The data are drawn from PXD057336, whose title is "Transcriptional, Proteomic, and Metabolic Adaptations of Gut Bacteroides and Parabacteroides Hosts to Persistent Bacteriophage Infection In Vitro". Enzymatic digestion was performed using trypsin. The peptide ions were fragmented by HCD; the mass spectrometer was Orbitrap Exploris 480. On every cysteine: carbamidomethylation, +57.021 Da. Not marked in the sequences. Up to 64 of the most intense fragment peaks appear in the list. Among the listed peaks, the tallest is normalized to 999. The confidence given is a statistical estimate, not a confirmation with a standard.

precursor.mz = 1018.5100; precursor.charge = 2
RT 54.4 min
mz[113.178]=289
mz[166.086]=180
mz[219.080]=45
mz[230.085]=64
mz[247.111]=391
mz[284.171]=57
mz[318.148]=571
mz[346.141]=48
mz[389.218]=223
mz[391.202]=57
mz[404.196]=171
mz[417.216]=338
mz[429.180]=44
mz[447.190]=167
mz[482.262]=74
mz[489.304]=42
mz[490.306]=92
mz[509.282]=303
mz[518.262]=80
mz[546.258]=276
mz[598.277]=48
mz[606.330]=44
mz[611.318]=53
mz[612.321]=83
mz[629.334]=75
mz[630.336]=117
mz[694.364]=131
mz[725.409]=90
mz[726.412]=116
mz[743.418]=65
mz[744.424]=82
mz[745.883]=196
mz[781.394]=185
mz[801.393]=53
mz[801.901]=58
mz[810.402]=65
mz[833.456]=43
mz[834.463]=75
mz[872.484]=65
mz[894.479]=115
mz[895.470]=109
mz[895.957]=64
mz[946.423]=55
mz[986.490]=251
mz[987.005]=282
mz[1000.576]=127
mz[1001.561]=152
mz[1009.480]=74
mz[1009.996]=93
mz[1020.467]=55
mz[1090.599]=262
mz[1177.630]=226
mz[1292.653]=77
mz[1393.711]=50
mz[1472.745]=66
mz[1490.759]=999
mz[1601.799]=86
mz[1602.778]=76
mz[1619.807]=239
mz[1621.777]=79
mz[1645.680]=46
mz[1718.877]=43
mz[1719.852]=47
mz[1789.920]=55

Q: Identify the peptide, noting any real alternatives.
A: VM(+15.99)AVEPTDSPVLSGGAPGAHK (confidence 0.99)

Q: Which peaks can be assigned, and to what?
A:
y2+	284.171
y5+	509.282
y8+	694.364
y9+	781.394
y10+	894.479
y12+	1090.599
y13+	1177.630
y14+	1292.653
y15+	1393.711
y16+	1490.759
y16++	745.883
y17+	1619.807
y17++	810.402
y18+	1718.877
y19+	1789.920
b2+	247.111
b3+	318.148
b4+	417.216
b5+	546.258
b9+	946.423
y16-H2O+	1472.745
y17-H2O+	1601.799
y17-NH3+	1602.778
y17-H2O++	801.393
b5-CH4SO+	482.262
a5+	518.262
prec-NH3++	1009.996
internal M(+15.99)A	219.080
internal M(+15.99)AVE	447.190
y17-H2O++ 13C	801.901

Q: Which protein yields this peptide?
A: Cysteine synthase (cysK, A0A412P770, Bacteroides intestinalis), residues 202 to 222.

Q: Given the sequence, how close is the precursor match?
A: The theoretical m/z is 1018.5095, which gives an error of +0.5 ppm.

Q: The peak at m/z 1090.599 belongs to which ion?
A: The peak at m/z 1090.599 is y12+: the last 12 residues (PVLSGGAPGAHK), charge 1+.

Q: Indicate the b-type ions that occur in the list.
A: b2, b3, b4, b5 and b9.